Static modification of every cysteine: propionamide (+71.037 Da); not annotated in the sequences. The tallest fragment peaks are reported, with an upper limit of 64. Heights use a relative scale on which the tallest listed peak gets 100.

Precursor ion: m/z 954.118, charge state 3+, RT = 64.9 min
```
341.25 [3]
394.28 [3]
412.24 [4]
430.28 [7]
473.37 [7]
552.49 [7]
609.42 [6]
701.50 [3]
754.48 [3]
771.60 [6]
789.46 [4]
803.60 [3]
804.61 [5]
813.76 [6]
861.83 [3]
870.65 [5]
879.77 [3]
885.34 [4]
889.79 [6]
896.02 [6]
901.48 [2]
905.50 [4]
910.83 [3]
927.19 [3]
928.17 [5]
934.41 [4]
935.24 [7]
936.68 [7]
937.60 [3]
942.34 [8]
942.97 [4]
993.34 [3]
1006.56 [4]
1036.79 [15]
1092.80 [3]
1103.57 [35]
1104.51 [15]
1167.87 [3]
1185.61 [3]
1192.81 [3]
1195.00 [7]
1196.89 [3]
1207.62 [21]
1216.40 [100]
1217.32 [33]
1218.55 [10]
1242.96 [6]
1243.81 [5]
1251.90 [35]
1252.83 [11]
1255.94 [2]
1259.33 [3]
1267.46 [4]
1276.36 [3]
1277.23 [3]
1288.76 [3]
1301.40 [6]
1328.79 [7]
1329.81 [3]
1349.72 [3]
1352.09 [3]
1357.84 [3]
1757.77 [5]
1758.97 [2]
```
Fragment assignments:
473.37  y3
701.50  y5
905.50  y7
1006.56  y8
1103.57  y9
552.49  y9 2+
609.42  y10 2+
1288.76  y11
803.60  y14 2+
934.41  y16 2+
1036.79  y18 2+
1167.87  y20 2+
1216.40  y21 2+
1251.90  y22 2+
1301.40  y23 2+
430.28  b5
789.46  b8
1092.80  b11
1757.77  b17
928.17  b18 2+
1276.36  b24 2+
1357.84  b25 2+
341.25  b4-H2O
412.24  b5-H2O
1185.61  b23-H2O 2+
1104.51  y9 M+1
1758.97  b17 M+1
Proposed peptide: SATVAPYVGFVYSETANPTGM(ox)EVYYK
Confidence in the match: firm
Mods: oxidation on M21; Molecular formula: C131H190N28O42S; Calculated monoisotopic mass: 2859.3313 Da; Intensity explained: 58%; Bonds covered: 17 of 25; Stretches of unproven order: S1-T3, Y7-V8, G9-F10, S13-T15, G20-M21, E22-V23

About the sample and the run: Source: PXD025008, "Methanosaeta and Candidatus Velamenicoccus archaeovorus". Experimental condition: run type: fraction series; organism: Methanosaeta and Candidatus Velamenicoccus archaeovorus (enrichment culture); material: cells; medium: methanogenic medium with limonene as carbon source; fraction: gel slice 01. Protease: trypsin. For these measurements the instrument was LTQ Orbitrap Velos and fragmentation was done by CID. Fragments were measured at unit resolution, so match them within 0.5 m/z.